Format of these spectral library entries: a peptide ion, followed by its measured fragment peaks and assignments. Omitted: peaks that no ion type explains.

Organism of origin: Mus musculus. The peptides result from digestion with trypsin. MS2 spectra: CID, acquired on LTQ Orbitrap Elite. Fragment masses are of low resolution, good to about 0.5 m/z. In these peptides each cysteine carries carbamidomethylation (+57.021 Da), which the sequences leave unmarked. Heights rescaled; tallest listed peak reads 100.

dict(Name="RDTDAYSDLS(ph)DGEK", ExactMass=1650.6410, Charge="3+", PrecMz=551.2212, peakList=[(405.18,14,"b7++"),(462.77,9,"b8++"),(465.51,22,"y8++"),(488.21,5,"b4"),(518.75,100,"precursor-H3PO4+++"),(559.19,10,"b5"),(573.90,9,"y10-H2O++"),(615.19,16,"y5"),(630.31,6,"y6-H3PO4"),(722.30,15,"b6"),(723.22,5,"b6 isotope"),(728.21,10,"y6"),(753.37,22,"b13++"),(843.28,7,"y7"),(930.37,5,"y8")])
Est. probability: 95%